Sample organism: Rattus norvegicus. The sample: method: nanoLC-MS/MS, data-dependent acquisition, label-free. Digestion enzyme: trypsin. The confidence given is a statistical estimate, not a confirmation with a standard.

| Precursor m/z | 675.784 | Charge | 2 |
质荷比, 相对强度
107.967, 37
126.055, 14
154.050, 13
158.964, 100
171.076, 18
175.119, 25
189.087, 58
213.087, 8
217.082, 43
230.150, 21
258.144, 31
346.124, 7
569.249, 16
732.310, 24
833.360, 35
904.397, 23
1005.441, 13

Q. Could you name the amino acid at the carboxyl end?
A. Residue: arginine (R).

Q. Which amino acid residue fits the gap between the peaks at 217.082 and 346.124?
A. The separation is 129.042, consistent with glutamate (E) at residue mass 129.043.

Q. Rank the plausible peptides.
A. SEETATYYC[+57.0215]AR
Conf.: 0.98

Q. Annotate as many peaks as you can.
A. [(189.087, "a2"), (217.082, "b2"), (833.360, "y6"), (175.119, "y1"), (732.310, "y5"), (904.397, "y7"), (569.249, "y4"), (1005.441, "y8"), (346.124, "b3")]

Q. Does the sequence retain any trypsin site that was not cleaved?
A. None.

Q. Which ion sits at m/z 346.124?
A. The peak at m/z 346.124 is assigned to b3, which represents the first 3 residues (SEE), charge 1+.